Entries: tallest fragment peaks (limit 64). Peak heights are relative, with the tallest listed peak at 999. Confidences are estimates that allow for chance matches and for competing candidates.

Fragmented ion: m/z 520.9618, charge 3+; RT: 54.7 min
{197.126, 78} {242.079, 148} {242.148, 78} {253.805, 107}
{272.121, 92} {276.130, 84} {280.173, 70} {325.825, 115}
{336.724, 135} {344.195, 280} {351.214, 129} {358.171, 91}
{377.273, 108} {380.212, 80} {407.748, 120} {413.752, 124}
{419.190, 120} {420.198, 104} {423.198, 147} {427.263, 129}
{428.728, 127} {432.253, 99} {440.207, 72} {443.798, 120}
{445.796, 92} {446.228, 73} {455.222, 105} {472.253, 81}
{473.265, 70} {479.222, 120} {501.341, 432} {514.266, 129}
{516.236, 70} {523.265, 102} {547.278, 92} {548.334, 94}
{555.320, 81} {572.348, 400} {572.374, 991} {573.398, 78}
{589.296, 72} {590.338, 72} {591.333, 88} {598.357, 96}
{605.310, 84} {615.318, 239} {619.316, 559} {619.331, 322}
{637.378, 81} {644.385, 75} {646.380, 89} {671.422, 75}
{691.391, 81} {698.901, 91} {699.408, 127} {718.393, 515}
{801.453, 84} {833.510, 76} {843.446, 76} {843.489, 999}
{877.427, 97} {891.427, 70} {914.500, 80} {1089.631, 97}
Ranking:
1. FQPVFVGDVAAVIAK	very likely
Modifications: none
Chemical formula: C75H117N17O19
Theoretical neutral mass: 1559.8712 Da
Explained intensity: 46%
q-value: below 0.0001
From protein: NADH-ubiquinone oxidoreductase subunit (CCNA_03718, A0A0H3CCA7)
Location: 184-198
Species: Caulobacter vibrioides
Neutral mass: 1559.864 Da
Stretches of unproven order: F1-Q2, P3-V4, G7-V9, A11-K15
Explained peaks:
| m/z | ion |
|---|---|
| 242.148 | internal VAA |
| 272.121 | internal VGD |
| 276.130 | b_2 |
| 344.195 | internal PVF |
| 419.190 | internal FVGD |
| 455.222 | b_4-NH3 |
| 472.253 | b_4 |
| 501.341 | y_5 |
| 572.374 | y_6 |
| 619.316 | b_5 |
| 698.901 | y_14-NH3 2+ |
| 699.408 | y_14-NH3 2+ isotope |
| 718.393 | b_6 |
| 843.489 | y_9 |
| 1089.631 | y_11 |

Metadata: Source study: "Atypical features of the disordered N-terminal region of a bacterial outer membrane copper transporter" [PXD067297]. Species: Caulobacter vibrioides NA1000. Sample details: strain: NA1000; medium: PYE. The digesting enzyme was trypsin. Spectra from timsTOF Pro.